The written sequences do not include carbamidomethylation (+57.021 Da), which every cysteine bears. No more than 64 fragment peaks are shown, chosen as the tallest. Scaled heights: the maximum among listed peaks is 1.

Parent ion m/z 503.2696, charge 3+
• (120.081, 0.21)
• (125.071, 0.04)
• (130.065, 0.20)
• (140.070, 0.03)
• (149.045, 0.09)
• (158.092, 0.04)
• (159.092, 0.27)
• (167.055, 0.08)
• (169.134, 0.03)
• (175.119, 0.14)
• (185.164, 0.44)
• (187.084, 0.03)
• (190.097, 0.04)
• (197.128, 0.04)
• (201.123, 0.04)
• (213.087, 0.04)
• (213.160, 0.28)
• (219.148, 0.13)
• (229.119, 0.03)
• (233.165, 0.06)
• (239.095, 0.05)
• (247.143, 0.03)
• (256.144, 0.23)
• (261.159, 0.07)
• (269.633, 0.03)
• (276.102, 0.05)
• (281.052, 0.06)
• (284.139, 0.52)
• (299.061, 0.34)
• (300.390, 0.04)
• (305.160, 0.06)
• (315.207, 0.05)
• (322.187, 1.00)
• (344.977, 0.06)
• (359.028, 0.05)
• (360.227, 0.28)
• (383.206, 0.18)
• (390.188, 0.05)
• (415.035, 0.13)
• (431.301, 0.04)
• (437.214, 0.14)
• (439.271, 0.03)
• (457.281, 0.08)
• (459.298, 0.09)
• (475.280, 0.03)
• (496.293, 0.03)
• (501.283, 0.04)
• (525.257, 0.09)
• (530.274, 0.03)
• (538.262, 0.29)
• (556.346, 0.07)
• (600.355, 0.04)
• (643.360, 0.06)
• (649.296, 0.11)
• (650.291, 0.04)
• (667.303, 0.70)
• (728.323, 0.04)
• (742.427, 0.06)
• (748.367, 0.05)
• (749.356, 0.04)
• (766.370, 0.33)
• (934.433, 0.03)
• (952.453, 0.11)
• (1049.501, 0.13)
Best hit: VLFVPWVETDFR
Conf.: confident
PTMs: none | Elemental formula: C74H106N16O18 | Theoretical neutral mass: 1506.7871 Da | Error: -0.1 ppm | Intensity explained: 79% | Cleavages seen: 10 of 11 | Measured neutral mass: 1506.787 Da
Marked peaks:
• (120.081, 0.21) [imm F]
• (125.071, 0.04) [n/a]
• (130.065, 0.20) [n/a]
• (140.070, 0.03) [n/a]
• (149.045, 0.09) [n/a]
• (158.092, 0.04) [y(1)-NH3]
• (159.092, 0.27) [imm W]
• (167.055, 0.08) [n/a]
• (169.134, 0.03) [VP-CO internal]
• (175.119, 0.14) [y(1)]
• (185.164, 0.44) [a(2)]
• (187.084, 0.03) [n/a]
• (190.097, 0.04) [n/a]
• (197.128, 0.04) [VP internal]
• (201.123, 0.04) [VE-CO internal]
• (213.087, 0.04) [n/a]
• (213.160, 0.28) [b(2)]
• (219.148, 0.13) [FV-CO internal]
• (229.119, 0.03) [VE internal]
• (233.165, 0.06) [LF-CO internal]
• (239.095, 0.05) [n/a]
• (247.143, 0.03) [FV internal]
• (256.144, 0.23) [PW-CO internal]
• (261.159, 0.07) [LF internal]
• (269.633, 0.03) [y(4)(2+)]
• (276.102, 0.05) [n/a]
• (281.052, 0.06) [n/a]
• (284.139, 0.52) [PW internal]
• (299.061, 0.34) [n/a]
• (300.390, 0.04) [n/a]
• (305.160, 0.06) [y(2)-NH3]
• (315.207, 0.05) [n/a]
• (322.187, 1.00) [y(2)]
• (344.977, 0.06) [n/a]
• (359.028, 0.05) [n/a]
• (360.227, 0.28) [b(3)]
• (383.206, 0.18) [VPW internal]
• (390.188, 0.05) [n/a]
• (415.035, 0.13) [n/a]
• (431.301, 0.04) [a(4)]
• (437.214, 0.14) [y(3)]
• (439.271, 0.03) [n/a]
• (457.281, 0.08) [LFVP internal]
• (459.298, 0.09) [b(4)]
• (475.280, 0.03) [n/a]
• (496.293, 0.03) [n/a]
• (501.283, 0.04) [n/a]
• (525.257, 0.09) [y(8)(2+)]
• (530.274, 0.03) [FVPW internal]
• (538.262, 0.29) [y(4)]
• (556.346, 0.07) [b(5)]
• (600.355, 0.04) [n/a]
• (643.360, 0.06) [n/a]
• (649.296, 0.11) [y(5)-H2O]
• (650.291, 0.04) [n/a]
• (667.303, 0.70) [y(5)]
• (728.323, 0.04) [PWVETD internal]
• (742.427, 0.06) [b(6)]
• (748.367, 0.05) [y(6)-H2O]
• (749.356, 0.04) [n/a]
• (766.370, 0.33) [y(6)]
• (934.433, 0.03) [y(7)-H2O]
• (952.453, 0.11) [y(7)]
• (1049.501, 0.13) [y(8)]

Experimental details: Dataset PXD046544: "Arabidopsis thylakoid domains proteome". Species sampled: Arabidopsis thaliana. Sample conditions: strain: Col-0; genotype: wild type; material: thylakoid stroma lamellae fraction. Digestion: trypsin. Note that the data were acquired on Q Exactive with HCD fragmentation.